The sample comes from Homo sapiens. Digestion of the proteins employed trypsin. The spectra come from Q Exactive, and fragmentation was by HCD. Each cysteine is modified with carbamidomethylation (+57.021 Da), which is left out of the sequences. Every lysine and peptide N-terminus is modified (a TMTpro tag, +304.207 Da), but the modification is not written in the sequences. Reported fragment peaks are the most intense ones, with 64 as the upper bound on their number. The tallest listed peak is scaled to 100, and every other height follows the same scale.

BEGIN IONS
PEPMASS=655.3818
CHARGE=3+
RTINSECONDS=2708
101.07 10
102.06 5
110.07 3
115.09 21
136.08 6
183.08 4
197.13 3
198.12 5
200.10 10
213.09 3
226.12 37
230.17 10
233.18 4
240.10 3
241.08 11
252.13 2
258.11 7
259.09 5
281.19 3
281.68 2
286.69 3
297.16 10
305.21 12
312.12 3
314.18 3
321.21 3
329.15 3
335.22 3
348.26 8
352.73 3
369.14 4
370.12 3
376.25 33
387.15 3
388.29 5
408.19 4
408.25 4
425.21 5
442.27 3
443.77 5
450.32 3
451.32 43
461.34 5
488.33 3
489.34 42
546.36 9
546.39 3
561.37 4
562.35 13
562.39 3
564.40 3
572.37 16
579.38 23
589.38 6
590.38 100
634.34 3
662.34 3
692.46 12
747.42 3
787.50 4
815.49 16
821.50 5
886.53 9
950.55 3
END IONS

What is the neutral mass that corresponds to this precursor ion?
A neutral mass of 1963.124 Da follows from (m/z − 1.00728) × 3.

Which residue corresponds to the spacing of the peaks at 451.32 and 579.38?
Observed 128.06, residue mass 128.06, matched to glutamine (Q).

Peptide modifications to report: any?
Modifications to report: none.

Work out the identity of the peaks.
y(1) 451.32
y(2) 579.38
y(3) 692.46
y(4) 821.50
y(5) 950.55
b(1) 376.25
b(2) 489.34
b(3) 590.38
b(5) 815.49
b(6) 886.53
y(2)-H2O 561.37
y(2)-NH3 562.35
y(2)-NH3²⁺ 281.68
b(3)-H2O 572.37
a(1) 348.26
a(2) 461.34
a(3) 562.39
a(5) 787.50
int. PQ-CO 198.12
int. QA 200.10
int. PQ 226.12
int. QE-H2O 240.10
int. EE-H2O 241.08
int. QE 258.11
int. EE 259.09
int. PQA 297.16
int. AQE 329.15
int. QEE-H2O 369.14
int. QEE 387.15
int. PQAQ 425.21
immonium Q 101.07
immonium E 102.06
intact tag 305.21

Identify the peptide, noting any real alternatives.
AITPQAQEELQK (prob. 99%)